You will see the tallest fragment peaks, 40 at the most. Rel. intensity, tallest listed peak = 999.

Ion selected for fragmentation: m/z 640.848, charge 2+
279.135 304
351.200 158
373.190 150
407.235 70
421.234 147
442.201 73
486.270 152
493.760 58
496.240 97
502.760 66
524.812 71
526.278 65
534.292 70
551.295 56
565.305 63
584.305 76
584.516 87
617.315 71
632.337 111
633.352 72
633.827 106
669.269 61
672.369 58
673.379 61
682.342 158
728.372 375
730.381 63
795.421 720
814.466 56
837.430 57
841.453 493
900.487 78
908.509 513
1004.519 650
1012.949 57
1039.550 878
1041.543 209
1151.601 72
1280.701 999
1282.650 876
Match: LQMILK[+58.0055]DYAK
Match confidence: 75%
Peak assignments: 1039.550 -> y8, 795.421 -> y6, 908.509 -> y7, 682.342 -> y5, 486.270 -> b4, 373.190 -> b3, 632.337 -> prec-NH3++, 496.240 -> y4, 900.487 -> b7, 584.305 -> y9++

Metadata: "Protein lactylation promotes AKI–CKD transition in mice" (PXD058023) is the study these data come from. The sample is from Mus musculus. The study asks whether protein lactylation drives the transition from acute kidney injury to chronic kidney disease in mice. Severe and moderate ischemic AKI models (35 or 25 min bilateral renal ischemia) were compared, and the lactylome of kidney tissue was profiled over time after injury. Experimental condition: material: kidney. The protein sample was treated with trypsin for digestion. Spectrometer: timsTOF Pro. The software merged each recognised isotope cluster into one peak at charge 1.